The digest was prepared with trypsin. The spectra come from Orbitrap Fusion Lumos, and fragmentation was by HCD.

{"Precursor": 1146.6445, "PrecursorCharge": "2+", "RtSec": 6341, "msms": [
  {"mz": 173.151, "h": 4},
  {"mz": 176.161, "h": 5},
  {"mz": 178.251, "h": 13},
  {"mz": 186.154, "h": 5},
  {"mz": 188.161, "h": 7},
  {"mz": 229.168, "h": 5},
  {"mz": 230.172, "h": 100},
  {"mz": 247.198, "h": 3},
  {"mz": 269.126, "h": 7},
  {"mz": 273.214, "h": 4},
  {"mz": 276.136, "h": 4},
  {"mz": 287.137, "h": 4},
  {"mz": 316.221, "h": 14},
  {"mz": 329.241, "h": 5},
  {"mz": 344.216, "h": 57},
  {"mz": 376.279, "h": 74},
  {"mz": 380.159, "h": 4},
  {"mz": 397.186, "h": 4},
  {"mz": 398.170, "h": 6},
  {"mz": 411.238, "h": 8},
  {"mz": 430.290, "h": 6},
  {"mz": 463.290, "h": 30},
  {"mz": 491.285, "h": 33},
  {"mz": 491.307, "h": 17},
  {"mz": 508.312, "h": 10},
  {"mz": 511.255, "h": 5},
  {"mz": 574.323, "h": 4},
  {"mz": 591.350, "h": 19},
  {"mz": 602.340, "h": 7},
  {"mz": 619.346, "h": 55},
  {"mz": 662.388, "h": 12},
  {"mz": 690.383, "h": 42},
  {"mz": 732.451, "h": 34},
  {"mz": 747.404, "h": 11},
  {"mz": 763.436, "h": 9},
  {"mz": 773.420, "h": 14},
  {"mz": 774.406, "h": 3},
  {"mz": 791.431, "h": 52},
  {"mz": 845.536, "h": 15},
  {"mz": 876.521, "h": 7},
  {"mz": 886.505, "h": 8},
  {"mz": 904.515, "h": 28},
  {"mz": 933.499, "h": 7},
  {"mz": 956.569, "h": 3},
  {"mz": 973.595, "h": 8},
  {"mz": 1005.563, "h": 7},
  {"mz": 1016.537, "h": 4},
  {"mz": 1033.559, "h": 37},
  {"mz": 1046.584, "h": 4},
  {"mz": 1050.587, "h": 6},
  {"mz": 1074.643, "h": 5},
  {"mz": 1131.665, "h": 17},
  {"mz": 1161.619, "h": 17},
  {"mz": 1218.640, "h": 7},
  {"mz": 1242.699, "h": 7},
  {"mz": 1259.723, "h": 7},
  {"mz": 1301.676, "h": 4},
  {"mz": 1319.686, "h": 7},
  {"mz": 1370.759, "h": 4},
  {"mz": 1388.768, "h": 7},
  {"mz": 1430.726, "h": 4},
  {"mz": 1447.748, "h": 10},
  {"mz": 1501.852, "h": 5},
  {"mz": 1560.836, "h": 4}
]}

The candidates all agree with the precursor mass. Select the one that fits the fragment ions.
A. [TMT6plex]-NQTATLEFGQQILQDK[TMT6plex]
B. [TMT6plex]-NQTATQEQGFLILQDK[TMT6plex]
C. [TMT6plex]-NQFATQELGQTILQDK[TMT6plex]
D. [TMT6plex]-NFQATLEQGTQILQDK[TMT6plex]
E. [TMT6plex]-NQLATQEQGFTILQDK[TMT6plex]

D, namely [TMT6plex]-NFQATLEQGTQILQDK[TMT6plex].

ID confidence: 99%
Annotation: y1 at 376.279, y2 at 491.307, y4 at 732.451, y5 at 845.536, y6 at 973.595, y7 at 1074.643, y8 at 1131.665, y9 at 1259.723, y10 at 1388.768, y11 at 1501.852, b1 at 344.216, b2 at 491.285, b3 at 619.346, b4 at 690.383, b5 at 791.431, b6 at 904.515, b7 at 1033.559, b8 at 1161.619, b9 at 1218.640, b10 at 1319.686, b11 at 1447.748, b12 at 1560.836, y3-17 at 602.340, y6-17 at 956.569, y9-17 at 1242.699, y10-18 at 1370.759, b5-18 at 773.420, b5-17 at 774.406, b6-18 at 886.505, b7-17 at 1016.537, b10-18 at 1301.676, b11-17 at 1430.726, a1 at 316.221, a2 at 463.290, a3 at 591.350, a4 at 662.388, a5 at 763.436, a6 at 876.521, a7 at 1005.563, int. QGT-18 at 269.126, int. FQ at 276.136, int. QGT at 287.137, tag ion at 230.172